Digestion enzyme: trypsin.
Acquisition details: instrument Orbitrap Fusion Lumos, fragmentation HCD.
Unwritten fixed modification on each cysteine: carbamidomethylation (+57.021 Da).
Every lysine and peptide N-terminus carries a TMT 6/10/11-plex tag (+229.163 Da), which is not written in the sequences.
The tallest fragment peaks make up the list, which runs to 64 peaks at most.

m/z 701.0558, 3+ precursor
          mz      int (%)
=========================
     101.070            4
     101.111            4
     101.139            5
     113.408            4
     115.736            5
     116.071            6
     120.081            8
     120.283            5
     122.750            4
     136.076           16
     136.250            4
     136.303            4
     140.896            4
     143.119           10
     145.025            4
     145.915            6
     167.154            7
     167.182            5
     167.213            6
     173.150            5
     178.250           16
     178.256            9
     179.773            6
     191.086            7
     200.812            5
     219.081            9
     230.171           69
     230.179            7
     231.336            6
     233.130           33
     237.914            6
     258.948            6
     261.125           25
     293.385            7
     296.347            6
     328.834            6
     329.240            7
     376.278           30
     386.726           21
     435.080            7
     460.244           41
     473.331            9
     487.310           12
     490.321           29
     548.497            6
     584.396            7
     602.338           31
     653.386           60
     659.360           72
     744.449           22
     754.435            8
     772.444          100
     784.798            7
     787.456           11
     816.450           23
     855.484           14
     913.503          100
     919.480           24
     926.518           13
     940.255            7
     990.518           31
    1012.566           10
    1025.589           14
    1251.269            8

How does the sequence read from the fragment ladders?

The neutral mass is 2100.146 Da for the 3+ precursor at m/z 701.0558.

The y series goes from the C-terminus, and its starting value is water plus a proton (19.018):
y1 376.278: +357.260 = K(+229.16)
y2 490.321: +114.043 = N
y3 653.386: +163.065 = Y
y4 816.450: +163.064 = Y
y5 913.503: +97.053 = P
y6 1012.566: +99.063 = V
Whole peptide (MH+) minus the last y ion: 1088.59 = a gap (residues unknown)

b ions: N-terminus first, starting mass one proton (1.007):
b ion 487.310: +486.303 = a gap that fits R + T, after taking off the terminal +229.16 (order open)
b ion 602.338: +115.028 = D
b ion 659.360: +57.022 = G
b ion 772.444: +113.084 = L/I
b ion 919.480: +147.036 = M(+15.99)
b ion 990.518: +71.038 = A

Joining the ladders at b 990.518 and y 1012.566: 99.08 = V

That gives <486.303>DGLM(ox)AVVPYYNK; these steps do not settle the rest. L stands for leucine or isoleucine, which have the same mass.

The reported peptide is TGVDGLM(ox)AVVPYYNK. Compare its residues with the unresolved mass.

486.303 = (tmt)-TGV (calculated 486.300)
Total: 2100.133 Da calculated, 2100.146 Da from the precursor.

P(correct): 99%
Marked peaks:
376.278 y1
490.321 y2
653.386 y3
816.450 y4
913.503 y5
1012.566 y6
487.310 b3
602.338 b4
659.360 b5
772.444 b6
919.480 b7
990.518 b8
754.435 b6-H2O
855.484 b7-CH4SO
926.518 b8-CH4SO
1025.589 b9-CH4SO
744.449 a6
191.086 internal M(ox)A-CO
219.081 internal M(ox)A
233.130 internal PY-CO
261.125 internal PY
136.076 Y immonium
230.171 whole tag